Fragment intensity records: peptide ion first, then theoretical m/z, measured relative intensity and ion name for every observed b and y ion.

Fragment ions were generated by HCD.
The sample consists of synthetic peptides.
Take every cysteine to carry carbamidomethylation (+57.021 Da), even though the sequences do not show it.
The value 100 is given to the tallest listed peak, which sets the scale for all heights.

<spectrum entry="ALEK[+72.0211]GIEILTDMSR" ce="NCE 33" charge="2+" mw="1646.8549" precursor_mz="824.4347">
<Mz>175.119 185.128 262.151 314.171 393.191 508.218 514.287 571.309 609.266 628.343 667.853 684.393 722.350 737.379 813.435 835.434 926.519 964.477 1077.561 1134.582 1334.698 1463.741</Mz>
<RelativeIntensity>10 19 4 5 21 8 6 8 23 2 2 4 36 1 3 30 2 65 24 100 25 12</RelativeIntensity>
<annotation>"y1" "b2" "y2" "b3" "y3" "y4" "b4" "b5" "y5" "b11²⁺" "y11²⁺" "b6" "y6" "b13²⁺" "b7" "y7" "b8" "y8" "y9" "y10" "y11" "y12"</annotation>
</spectrum>

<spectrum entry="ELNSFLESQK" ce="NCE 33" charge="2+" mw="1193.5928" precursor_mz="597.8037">
<Mz>147.113 243.134 275.171 357.177 362.203 491.246 591.277 604.330 751.398 838.430 952.473</Mz>
<RelativeIntensity>100 20 7 7 41 32 3 55 30 39 49</RelativeIntensity>
<annotation>"y1" "b2" "y2" "b3" "y3" "y4" "b5" "y5" "y6" "y7" "y8"</annotation>
</spectrum>

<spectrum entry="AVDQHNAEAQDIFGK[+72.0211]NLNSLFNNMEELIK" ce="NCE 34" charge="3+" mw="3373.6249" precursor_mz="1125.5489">
<Mz>147.113 373.281 631.366 865.380 990.492 1119.543 1137.561 1179.503 1292.587 1337.677 1451.720 1545.253</Mz>
<RelativeIntensity>51 29 28 51 45 100 68 77 39 39 64 43</RelativeIntensity>
<annotation>"y1" "y3" "y5" "b8" "y8" "b20²⁺" "y9" "b11" "b12" "y11" "y12" "y26²⁺"</annotation>
</spectrum>

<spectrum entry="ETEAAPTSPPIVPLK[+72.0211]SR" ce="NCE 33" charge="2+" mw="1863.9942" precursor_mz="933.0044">
<Mz>175.119 231.098 262.151 360.140 431.177 491.308 502.214 539.835 583.351 672.404 771.472 981.609 1078.662 1165.694 1266.742 1363.794 1434.832</Mz>
<RelativeIntensity>14 5 3 6 7 3 7 37 2 35 7 18 70 13 7 100 9</RelativeIntensity>
<annotation>"y1" "b2" "y2" "b3" "b4" "y8²⁺" "b5" "y9²⁺" "y10²⁺" "y5" "y6" "y8" "y9" "y10" "y11" "y12" "y13"</annotation>
</spectrum>

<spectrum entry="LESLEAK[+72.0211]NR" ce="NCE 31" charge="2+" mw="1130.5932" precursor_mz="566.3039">
<Mz>175.119 243.134 289.162 330.166 345.182 401.725 443.250 489.278 509.762 560.315 572.293 643.330 689.358 802.442 889.474 957.489 1018.516</Mz>
<RelativeIntensity>23 64 20 29 2 3 1 13 3 52 1 1 65 21 100 1 17</RelativeIntensity>
<annotation>"y1" "b2" "y2" "b3" "y5²⁺" "y6²⁺" "b4" "y3" "y8²⁺" "y4" "b5" "b6" "y5" "y6" "y7" "b8" "y8"</annotation>
</spectrum>

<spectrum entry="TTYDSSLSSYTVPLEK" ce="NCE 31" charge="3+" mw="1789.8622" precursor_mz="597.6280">
<Mz>147.113 203.103 243.650 276.155 343.708 389.239 425.239 468.755 481.193 486.292 568.225 568.814 585.361 655.257 655.846 686.408 713.359 768.341 849.472 855.373 936.504 942.405 1023.536 1105.468 1136.620 1310.684</Mz>
<RelativeIntensity>34 27 2 15 2 6 7 1 2 100 2 1 16 6 1 45 1 1 20 2 13 1 18 1 1 1</RelativeIntensity>
<annotation>"y1" "b2" "y4²⁺" "y2" "y6²⁺" "y3" "y7²⁺" "y8²⁺" "b4" "y4" "b5" "y10²⁺" "y5" "b6" "y12²⁺" "y6" "y13²⁺" "b7" "y7" "b8" "y8" "b9" "y9" "b10" "y10" "y12"</annotation>
</spectrum>

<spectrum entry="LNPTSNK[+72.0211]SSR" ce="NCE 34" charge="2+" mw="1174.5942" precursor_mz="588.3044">
<Mz>175.119 228.134 262.151 349.183 426.215 474.741 549.299 663.342 750.374 851.422 948.474 1062.517</Mz>
<RelativeIntensity>6 23 9 10 4 79 8 10 49 46 100 3</RelativeIntensity>
<annotation>"y1" "b2" "y2" "y3" "y7²⁺" "y8²⁺" "y4" "y5" "y6" "y7" "y8" "y9"</annotation>
</spectrum>